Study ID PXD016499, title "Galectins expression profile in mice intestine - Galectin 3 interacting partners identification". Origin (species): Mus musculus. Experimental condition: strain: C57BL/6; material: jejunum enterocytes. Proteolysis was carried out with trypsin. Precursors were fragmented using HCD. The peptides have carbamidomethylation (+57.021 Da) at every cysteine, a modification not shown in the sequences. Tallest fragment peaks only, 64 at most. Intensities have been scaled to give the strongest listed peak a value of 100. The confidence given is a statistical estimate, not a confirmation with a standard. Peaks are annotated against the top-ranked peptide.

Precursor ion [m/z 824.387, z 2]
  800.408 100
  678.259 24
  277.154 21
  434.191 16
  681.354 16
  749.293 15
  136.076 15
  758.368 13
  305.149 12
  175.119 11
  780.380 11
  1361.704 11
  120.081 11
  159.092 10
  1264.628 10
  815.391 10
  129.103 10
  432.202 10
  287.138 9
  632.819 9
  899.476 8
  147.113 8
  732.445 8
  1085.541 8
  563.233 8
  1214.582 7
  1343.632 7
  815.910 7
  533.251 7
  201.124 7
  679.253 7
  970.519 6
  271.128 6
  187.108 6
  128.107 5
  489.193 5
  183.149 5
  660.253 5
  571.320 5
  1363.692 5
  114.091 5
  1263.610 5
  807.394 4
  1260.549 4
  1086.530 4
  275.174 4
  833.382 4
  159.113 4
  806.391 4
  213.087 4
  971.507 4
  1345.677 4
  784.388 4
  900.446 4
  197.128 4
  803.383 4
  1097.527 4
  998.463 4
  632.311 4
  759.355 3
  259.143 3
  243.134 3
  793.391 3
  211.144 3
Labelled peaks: 114.091 -> a1, 136.076 -> Y immonium, 175.119 -> y1, 197.128 -> int VP, 277.154 -> a2, 287.138 -> b2-H2O, 305.149 -> b2, 432.202 -> y3, 434.191 -> b3, 533.251 -> y4, 563.233 -> b4, 660.253 -> b5-H2O, 678.259 -> b5, 749.293 -> b6, 800.408 -> y7, 899.476 -> y8, 970.519 -> y9, 1085.541 -> y10, 1214.582 -> y11, 1343.632 -> y12
Potential peptides: {"(+42.01)-VYEEDAVPGLTPCR": "fairly confident, 90%"}
Modified residues: acetylation on the N-terminus; Elemental formula: C71H110N18O25S; Bond coverage: 9 of 13; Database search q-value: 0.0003; Taxon: Mus musculus; Measured neutral mass: 1646.759 Da